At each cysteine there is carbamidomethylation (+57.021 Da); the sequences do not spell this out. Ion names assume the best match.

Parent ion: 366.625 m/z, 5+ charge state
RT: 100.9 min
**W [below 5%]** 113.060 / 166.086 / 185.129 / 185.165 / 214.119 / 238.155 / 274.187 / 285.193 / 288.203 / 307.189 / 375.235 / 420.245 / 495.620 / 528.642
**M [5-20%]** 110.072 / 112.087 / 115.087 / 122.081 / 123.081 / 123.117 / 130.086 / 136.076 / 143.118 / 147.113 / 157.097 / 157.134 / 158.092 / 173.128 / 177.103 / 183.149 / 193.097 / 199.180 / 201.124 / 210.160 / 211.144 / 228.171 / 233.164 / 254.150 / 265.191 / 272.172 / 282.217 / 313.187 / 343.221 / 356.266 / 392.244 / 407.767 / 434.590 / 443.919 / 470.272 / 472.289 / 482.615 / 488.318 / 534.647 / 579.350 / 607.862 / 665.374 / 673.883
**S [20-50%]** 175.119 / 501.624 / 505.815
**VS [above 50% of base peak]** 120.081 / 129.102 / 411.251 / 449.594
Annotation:
* 175.119 = y1
* 375.235 = y3
* 488.318 = y4
* 407.767 = y7 2+
* 343.221 = y9 3+
* 392.244 = y10 3+
* 411.251 = y11 3+
* 673.883 = y12 2+
* 449.594 = y12 3+
* 482.615 = y13 3+
* 501.624 = y14 3+
* 534.647 = y15 3+
* 228.171 = b2
* 158.092 = y1-NH3
* 505.815 = y9-NH3 2+
* 579.350 = y10-NH3 2+
* 607.862 = y11-NH3 2+
* 665.374 = y12-NH3 2+
* 210.160 = b2-H2O
* 211.144 = b2-NH3
* 233.164 = b5-H2O 2+
* 129.102 = internal-VG-CO
* 157.097 = internal-VG
* 173.128 = internal-VT-CO
* 201.124 = internal-VT
* 285.193 = internal-KVG
* 112.087 = immonium R-NH3
* 120.081 = immonium F
Possible peptides:
1) VKVGVN(+0.98)GFGRIGRLVTR, near certain, 98%
Modified residues: deamidation on N6
Calculated monoisotopic mass: 1828.0795 Da
Bonds covered: 11 of 16
Protein: Glyceraldehyde-3-phosphate dehydrogenase (GAPDH, P04406)
Organism: Homo sapiens
Order taken from the database: V1-K2, G9-R10, I11-R13, V15-T16

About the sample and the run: Origin (species): Homo sapiens. Sample conditions: method: Q Exactive, nanoUPLC C18, data-dependent MS/MS; material: archaeological dental calculus; extract: FASP tryptic peptides. Proteolytic enzyme: trypsin. Precursors were fragmented using HCD.